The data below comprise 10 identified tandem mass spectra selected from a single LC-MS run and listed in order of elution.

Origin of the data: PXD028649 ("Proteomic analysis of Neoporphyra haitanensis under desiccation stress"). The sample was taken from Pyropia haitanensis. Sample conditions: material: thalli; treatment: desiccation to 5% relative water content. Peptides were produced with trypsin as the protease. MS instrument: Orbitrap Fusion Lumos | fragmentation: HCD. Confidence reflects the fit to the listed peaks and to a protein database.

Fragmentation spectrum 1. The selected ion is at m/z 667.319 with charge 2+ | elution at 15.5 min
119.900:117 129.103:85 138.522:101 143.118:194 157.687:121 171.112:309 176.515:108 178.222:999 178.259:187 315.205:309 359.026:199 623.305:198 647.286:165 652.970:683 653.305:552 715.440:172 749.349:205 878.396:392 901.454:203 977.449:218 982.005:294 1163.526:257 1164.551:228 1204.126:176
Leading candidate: VAADVEMSDTPAK - 0.90
Precursor neutral mass: 1332.623 Da
Peaks accounted for: 129.103 y1-H2O; 143.118 a2; 171.112 b2; 315.205 y3; 749.349 y7; 878.396 y8; 977.449 y9; 1163.526 y11

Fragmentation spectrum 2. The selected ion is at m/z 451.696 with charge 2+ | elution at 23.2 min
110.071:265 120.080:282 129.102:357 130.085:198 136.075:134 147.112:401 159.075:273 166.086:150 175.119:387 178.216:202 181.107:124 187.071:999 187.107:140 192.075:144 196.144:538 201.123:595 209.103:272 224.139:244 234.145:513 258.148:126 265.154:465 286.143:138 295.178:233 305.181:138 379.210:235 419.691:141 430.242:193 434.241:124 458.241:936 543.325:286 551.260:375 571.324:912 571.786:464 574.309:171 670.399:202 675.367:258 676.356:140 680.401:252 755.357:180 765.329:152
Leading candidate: M[Oxidation]GFGDGFR - 0.90
Precursor neutral mass: 901.377 Da
Peaks accounted for: 120.080 imm. F; 175.119 y1; 379.210 y3; 551.260 y5; 755.357 y7

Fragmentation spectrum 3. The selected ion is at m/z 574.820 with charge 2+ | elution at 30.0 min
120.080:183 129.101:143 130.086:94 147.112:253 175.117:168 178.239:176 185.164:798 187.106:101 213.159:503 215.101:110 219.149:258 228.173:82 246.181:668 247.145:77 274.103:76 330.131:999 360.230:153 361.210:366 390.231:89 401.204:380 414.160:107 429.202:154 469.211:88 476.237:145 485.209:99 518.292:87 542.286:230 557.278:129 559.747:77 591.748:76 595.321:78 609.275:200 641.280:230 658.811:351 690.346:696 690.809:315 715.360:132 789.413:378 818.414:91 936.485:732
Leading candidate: LVFVGDQSVGK - 0.99
Precursor neutral mass: 1147.625 Da
Peaks accounted for: 120.080 imm. F; 129.101 y1-H2O; 130.086 y1-NH3; 147.112 y1; 185.164 a2; 187.106 y2-NH3; 213.159 b2; 219.149 int VF-CO; 247.145 int VF; 360.230 b3; 390.231 y4; 518.292 y5; 690.346 y7; 789.413 y8; 936.485 y9

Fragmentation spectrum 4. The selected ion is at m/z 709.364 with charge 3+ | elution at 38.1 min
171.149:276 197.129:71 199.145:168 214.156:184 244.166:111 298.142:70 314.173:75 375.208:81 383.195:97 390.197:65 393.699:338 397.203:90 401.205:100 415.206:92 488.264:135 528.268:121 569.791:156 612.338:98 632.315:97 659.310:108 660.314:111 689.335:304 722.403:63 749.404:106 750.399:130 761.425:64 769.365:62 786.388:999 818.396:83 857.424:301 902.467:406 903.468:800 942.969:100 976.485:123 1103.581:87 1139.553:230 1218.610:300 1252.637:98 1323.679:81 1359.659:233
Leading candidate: QIFQLHPEYIAPGGNAAGSR - 0.90
Precursor neutral mass: 2125.070 Da
Peaks accounted for: 214.156 a2; 375.208 b6-H2O++; 393.699 y9++; 488.264 b8-H2O++; 569.791 b9-H2O++; 632.315 y7; 689.335 y8; 749.404 b6-H2O; 750.399 b6-NH3; 769.365 y9-NH3; 786.388 y9; 857.424 y10; 942.969 y18++; 976.485 b19++; 1139.553 b9-NH3; 1252.637 b10-NH3; 1323.679 b11-NH3; 1359.659 y14

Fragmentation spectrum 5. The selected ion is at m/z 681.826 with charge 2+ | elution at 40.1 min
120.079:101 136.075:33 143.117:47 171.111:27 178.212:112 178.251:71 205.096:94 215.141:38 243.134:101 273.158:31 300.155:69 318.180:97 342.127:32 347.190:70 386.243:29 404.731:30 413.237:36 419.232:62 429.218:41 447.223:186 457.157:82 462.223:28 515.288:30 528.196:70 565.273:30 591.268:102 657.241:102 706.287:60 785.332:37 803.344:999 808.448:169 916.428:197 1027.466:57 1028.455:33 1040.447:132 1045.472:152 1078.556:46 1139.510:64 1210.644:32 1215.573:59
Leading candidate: FGIEIPDEDAEK - 0.99
Precursor neutral mass: 1361.637 Da
Peaks accounted for: 120.079 imm. F; 143.117 int GI-CO; 171.111 int GI; 205.096 b2; 215.141 int IE-CO; 243.134 int IE; 300.155 int GIE; 318.180 b3; 342.127 int PDE; 347.190 y3; 413.237 int GIEI; 419.232 a4; 429.218 b4-H2O; 447.223 b4; 457.157 int PDED; 462.223 y4; 528.196 int PDEDA; 591.268 y5; 657.241 int PDEDAE; 706.287 y6; 785.332 y7-H2O; 803.344 y7; 916.428 y8; 1027.466 y9-H2O; 1028.455 y9-NH3; 1045.472 y9; 1215.573 y11

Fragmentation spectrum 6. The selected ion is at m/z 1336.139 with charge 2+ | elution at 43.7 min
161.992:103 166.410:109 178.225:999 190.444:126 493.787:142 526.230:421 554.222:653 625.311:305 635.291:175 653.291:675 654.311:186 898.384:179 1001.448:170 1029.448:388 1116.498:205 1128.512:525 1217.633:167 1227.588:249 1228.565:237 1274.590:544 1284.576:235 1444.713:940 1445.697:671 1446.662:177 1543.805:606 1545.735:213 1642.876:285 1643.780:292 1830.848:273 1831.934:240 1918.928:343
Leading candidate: SVDDHVTSGMVVGLGTGSTAYYAVER - 0.90
Precursor neutral mass: 2670.263 Da
Peaks accounted for: 526.230 a5; 554.222 b5; 635.291 b6-H2O; 653.291 b6; 898.384 b9; 1029.448 b10; 1128.512 b11; 1227.588 b12; 1274.590 y12; 1284.576 b13; 1444.713 y14; 1543.805 y15; 1642.876 y16

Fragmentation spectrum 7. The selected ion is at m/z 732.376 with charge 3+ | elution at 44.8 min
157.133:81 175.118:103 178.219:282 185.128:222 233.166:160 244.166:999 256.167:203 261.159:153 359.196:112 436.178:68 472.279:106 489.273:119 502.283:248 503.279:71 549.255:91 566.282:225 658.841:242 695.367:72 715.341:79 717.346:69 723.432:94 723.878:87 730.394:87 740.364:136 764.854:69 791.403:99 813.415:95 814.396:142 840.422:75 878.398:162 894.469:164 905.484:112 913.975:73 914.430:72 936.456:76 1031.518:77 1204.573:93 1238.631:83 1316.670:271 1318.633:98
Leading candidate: LAALM[Oxidation]VTYPSTHGVFEDSIK - 0.90
Precursor neutral mass: 2194.106 Da
Peaks accounted for: 157.133 a2; 185.128 b2; 256.167 b3; 658.841 y12++; 740.364 y13++; 840.422 y15++; 894.469 y8; 1031.518 y9; 1316.670 y12

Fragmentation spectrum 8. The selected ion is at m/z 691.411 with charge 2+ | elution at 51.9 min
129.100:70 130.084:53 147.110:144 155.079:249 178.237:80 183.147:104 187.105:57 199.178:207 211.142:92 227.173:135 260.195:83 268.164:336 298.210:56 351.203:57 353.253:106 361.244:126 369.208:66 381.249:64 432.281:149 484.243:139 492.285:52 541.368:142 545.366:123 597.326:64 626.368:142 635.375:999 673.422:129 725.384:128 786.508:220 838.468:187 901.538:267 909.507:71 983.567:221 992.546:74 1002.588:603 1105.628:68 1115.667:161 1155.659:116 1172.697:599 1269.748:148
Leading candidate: LIATPDVMPLIAK - 0.90
Precursor neutral mass: 1380.807 Da
Peaks accounted for: 129.100 y1-H2O; 130.084 y1-NH3; 147.110 y1; 199.178 a2; 227.173 b2; 298.210 b3; 381.249 b4-H2O; 492.285 y9++; 541.368 y5; 983.567 y9; 1155.659 y11
Likely co-fragmented peptide: IPGLTDLQIATLK [z=2] - 211.142 b2; 260.195 y2; 268.164 b3; 361.244 y3; 432.281 y4; 545.366 y5; 673.422 y6; 786.508 y7; 838.468 b8; 1115.667 y10

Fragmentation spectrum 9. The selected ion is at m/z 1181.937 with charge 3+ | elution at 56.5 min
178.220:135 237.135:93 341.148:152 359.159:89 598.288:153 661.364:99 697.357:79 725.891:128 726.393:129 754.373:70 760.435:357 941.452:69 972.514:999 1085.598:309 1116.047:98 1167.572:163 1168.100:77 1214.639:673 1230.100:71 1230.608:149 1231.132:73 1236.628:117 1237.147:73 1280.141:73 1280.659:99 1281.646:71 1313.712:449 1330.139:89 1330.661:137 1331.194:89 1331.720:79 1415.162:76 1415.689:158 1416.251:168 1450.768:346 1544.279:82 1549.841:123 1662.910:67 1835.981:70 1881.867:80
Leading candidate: VDGSVGTVGITSHAADELGDIVHVELPDVGASVTAR - 0.90
Precursor neutral mass: 3542.789 Da
Peaks accounted for: 237.135 int VH; 341.148 b4-H2O; 359.159 b4; 598.288 b7-H2O; 661.364 y7; 697.357 b8-H2O; 725.891 y14++; 726.393 y14++ isotope; 754.373 b9-H2O; 760.435 y8; 941.452 b20++; 972.514 y10; 1085.598 y11; 1116.047 b23++; 1214.639 y12; 1230.100 b25++; 1230.608 b25++ isotope; 1281.646 b14; 1313.712 y13; 1450.768 y14; 1549.841 y15; 1662.910 y16; 1881.867 b20

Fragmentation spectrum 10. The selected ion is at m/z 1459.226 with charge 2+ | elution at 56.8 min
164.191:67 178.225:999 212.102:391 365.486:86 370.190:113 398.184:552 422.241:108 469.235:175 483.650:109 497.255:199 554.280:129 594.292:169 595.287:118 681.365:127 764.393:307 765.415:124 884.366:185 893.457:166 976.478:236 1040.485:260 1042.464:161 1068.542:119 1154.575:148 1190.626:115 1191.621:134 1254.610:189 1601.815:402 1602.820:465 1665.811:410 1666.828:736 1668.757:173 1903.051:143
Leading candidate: AVPNWIGGSADLAPSNLTIM[Oxidation]EGLGDFQK - 0.90
Precursor neutral mass: 2916.437 Da
Peaks accounted for: 398.184 int PNW; 422.241 y3; 497.255 int VPNW; 594.292 y5; 681.365 b6; 764.393 y7; 976.478 y9-CH4SO; 1040.485 y9; 1254.610 y11; 1601.815 y15-CH4SO; 1602.820 y15-CH4SO isotope; 1665.811 y15; 1666.828 y15 isotope